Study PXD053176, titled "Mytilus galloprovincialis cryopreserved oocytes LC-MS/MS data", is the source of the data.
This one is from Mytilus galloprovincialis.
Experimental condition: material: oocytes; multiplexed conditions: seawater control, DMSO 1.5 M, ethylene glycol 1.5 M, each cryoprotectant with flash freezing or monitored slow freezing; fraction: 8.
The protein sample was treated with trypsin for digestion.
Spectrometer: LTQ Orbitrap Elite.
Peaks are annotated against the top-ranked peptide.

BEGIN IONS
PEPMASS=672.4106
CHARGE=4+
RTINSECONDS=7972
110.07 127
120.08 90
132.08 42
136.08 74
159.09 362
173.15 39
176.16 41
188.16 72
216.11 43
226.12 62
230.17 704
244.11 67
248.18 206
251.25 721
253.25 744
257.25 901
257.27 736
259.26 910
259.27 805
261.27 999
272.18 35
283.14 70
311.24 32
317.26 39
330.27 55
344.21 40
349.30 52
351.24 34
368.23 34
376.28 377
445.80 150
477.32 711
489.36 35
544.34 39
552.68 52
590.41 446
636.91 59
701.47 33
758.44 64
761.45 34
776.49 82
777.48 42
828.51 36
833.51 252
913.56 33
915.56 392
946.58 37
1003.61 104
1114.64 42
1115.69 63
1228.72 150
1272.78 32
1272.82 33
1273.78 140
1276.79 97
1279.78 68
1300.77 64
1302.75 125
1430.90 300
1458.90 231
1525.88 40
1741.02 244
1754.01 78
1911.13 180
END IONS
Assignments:
  376.28 y1
  477.32 y2
  590.41 y3
  776.49 y4
  833.51 y5
  946.58 y6
  1003.61 y7
  1228.72 y9
  344.21 b1
  701.47 b2
  351.24 b2(2+)
  915.56 b4
  1272.82 b5
  1458.90 b6
  1741.02 b9
  1911.13 b11
  1114.64 y8-NH3
  1430.90 a6
  283.14 int(PQG)
  758.44 int(VDK(tmt)W)
  159.09 imm. W
  230.17 tag ion
Candidate peptides:
#1 (tmt)-NK(tmt)VDK(tmt)WPQGLGWLTK(tmt): firm
Modifications: a TMT 6/10/11-plex tag on the N-terminus, a TMT 6/10/11-plex tag on K2, a TMT 6/10/11-plex tag on K5 and a TMT 6/10/11-plex tag on K15; Formula: C115[13C]16H208N26[15N]4O29; Theoretical neutral mass: 2685.6142 Da; Precursor mass error: -0.3 ppm; Intensity explained: 38%; Bonds covered: 12 of 14; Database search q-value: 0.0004; Source protein: acid phosphatase (MGAL_10B093850, A0A8B6HBX2); Location: 240-254; Residues whose order the peaks leave open: V3-D4, P7-Q8